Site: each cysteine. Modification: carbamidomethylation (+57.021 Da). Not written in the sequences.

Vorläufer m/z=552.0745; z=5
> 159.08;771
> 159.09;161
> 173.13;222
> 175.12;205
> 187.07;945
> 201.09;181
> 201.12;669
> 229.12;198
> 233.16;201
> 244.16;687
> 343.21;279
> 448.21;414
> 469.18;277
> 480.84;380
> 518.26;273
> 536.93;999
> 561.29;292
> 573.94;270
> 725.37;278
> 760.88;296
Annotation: 159.08 a(2), 187.07 b(2), 244.16 y(2), 725.37 y(12)²⁺, 760.88 y(13)²⁺
Assignment: GELSNQHIDELAEQIAHFHQNTPK
Match probability: 60%
Neutral mass: 2755.336 Da

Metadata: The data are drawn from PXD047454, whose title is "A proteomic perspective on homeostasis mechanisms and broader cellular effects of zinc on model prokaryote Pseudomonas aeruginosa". Sample origin: Pseudomonas aeruginosa PAO1. Conditions of this sample: material: cells; medium: M9 minimal medium; time: 16 h (mid-log phase). Protease for the digest: trypsin. Instrument | Q Exactive.